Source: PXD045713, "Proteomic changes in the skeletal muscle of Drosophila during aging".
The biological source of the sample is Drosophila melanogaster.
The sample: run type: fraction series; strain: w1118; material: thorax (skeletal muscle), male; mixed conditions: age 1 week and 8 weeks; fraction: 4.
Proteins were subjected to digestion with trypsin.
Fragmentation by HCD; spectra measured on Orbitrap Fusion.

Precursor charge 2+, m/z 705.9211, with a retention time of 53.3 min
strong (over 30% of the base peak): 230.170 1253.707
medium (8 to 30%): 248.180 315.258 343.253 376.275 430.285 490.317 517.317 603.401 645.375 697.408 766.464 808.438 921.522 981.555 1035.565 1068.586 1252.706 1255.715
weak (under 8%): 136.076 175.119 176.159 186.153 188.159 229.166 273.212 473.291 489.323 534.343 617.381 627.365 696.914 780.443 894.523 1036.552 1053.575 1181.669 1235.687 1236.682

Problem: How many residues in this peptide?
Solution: Its length is 8 residues.

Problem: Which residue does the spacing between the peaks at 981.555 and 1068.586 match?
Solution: Gap: 87.031 | Match: serine (S) | Residue mass: 87.032

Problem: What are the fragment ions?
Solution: 136.076 Y immonium, 230.170 whole tag, 315.258 a1, 343.253 b1, 376.275 y1, 430.285 b2, 473.291 y2-NH3, 489.323 a3, 490.317 y2, 517.317 b3, 603.401 y3, 617.381 a4, 627.365 b4-H2O, 645.375 b4, 696.914 precursor-H2O²⁺, 697.408 precursor-NH3²⁺, 766.464 y4, 780.443 a5, 808.438 b5, 894.523 y5, 921.522 b6, 981.555 y6, 1035.565 b7, 1068.586 y7

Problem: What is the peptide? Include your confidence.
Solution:
- [+229.1629]-ISSQYLNK[+229.1629], very strong

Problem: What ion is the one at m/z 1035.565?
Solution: m/z 1035.565 is labelled b7, which refers to the first 7 residues (ISSQYLN), charge 1+.

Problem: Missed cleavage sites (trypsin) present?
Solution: Missed cleavages: none.